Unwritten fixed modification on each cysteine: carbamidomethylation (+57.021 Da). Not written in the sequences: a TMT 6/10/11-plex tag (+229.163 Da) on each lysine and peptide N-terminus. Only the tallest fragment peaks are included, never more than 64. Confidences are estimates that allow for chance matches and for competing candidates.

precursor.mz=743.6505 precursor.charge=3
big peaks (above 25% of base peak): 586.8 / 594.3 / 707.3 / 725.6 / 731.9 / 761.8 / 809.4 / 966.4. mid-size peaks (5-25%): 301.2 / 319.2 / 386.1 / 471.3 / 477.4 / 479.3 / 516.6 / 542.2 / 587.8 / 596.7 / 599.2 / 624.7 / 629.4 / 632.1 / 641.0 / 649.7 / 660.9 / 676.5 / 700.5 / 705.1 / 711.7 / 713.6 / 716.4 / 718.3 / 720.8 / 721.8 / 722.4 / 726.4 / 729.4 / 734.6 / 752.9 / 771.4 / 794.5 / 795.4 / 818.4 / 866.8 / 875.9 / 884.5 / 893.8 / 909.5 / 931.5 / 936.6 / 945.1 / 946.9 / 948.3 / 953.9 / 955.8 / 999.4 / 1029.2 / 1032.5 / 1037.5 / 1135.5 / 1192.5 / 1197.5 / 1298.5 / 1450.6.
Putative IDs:
  APCAAACTCAGDSLDCSGR | 0.99
PTMs: only the fixed ones; Molecular formula: C82[13C]4H142N27[15N]O33S4; Theoretical neutral mass: 2227.9281 Da; Precursor mass error: +0.7 ppm; Intensity explained: 60%; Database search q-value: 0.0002; From protein: Leucine-rich repeats and immunoglobulin-like domains protein 1 (Lrig1, P70193); Location: 41-59; Observed mass: 2227.930 Da; Stretches of unproven order: P2-A4, G18-R19
Fragment assignments: {"y(3)": 319.2, "y(4)": 479.3, "y(5)": 594.3, "y(6)": 707.3, "y(7)": 794.5, "y(8)": 909.5, "y(9)": 966.4, "y(10)": 1037.5, "y(11)": 1197.5, "y(11)²⁺": 599.2, "y(12)": 1298.5, "y(12)²⁺": 649.7, "b(1)": 301.2, "b(4)": 629.4, "b(5)": 700.5, "b(6)": 771.4, "b(7)": 931.5, "b(8)": 1032.5, "b(9)": 1192.5, "b(11)²⁺": 660.9, "b(12)²⁺": 718.3, "b(13)²⁺": 761.8, "b(14)²⁺": 818.4, "b(15)²⁺": 875.9, "b(17)²⁺": 999.4, "y(9)-H2O": 948.3, "y(12)-H2O²⁺": 641.0, "y(13)-H2O²⁺": 720.8, "b(13)-H2O²⁺": 752.9, "b(14)-H2O²⁺": 809.4, "b(15)-H2O²⁺": 866.8, "b(16)-H2O²⁺": 946.9, "b(16)²⁺ or y(18)-H2O²⁺": 955.8, "y(7) iso1": 795.4}

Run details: The sample was sourced from Mus musculus. A biotinylated, photoreactive chemoproteomics probe mimicking the osteogenic oxysterol 20(S)-hydroxycholesterol was used to map its protein interactors in membranes of living mouse fibroblasts. Probe pulldowns with competition by 20(S)-hydroxycholesterol and related sterols were quantified by TMT multiplexing or label-free analysis. Sample details: strain: NIH3T3; material: cell lysate; extract: biotinylated 20(S)-hydroxycholesterol probe pulldown; method: TMT6plex labelling, real-time search. The sample was digested using trypsin. The peptide ions were fragmented by CID. MS2 resolution: low (0.5 m/z tolerance).